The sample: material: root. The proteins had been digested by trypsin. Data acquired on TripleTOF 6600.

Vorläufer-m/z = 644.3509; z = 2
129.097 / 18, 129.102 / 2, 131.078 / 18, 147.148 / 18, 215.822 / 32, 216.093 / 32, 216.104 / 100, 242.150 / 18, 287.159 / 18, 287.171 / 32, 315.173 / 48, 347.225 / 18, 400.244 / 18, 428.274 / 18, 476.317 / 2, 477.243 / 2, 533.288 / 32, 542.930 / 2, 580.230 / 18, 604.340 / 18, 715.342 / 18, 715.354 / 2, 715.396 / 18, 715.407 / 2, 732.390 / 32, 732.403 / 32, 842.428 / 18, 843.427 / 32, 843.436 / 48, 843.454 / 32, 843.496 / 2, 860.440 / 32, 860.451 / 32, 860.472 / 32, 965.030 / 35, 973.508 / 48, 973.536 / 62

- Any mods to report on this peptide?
  No modification to report.

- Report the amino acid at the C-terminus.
  K, lysine.

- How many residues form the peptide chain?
  Length: 13 residues.

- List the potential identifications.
  TGGVLQQAGETVK
Certainty: confident, 99%
Other contenders: none

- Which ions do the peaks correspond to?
  129.102  y1-H2O+
131.078  a2+
216.093  b3+
287.171  a4+
315.173  b4+
347.225  y3+
533.288  y5+
604.340  y6+
715.354  y7-NH3+
732.390  y7+
842.428  y8-H2O+
843.427  y8-NH3+
860.451  y8+
973.536  y9+

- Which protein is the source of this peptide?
  Uncharacterized protein (QYE76_016260, A0AAD8U7Z9), residues 158 to 170.

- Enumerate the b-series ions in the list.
  b3 and b4.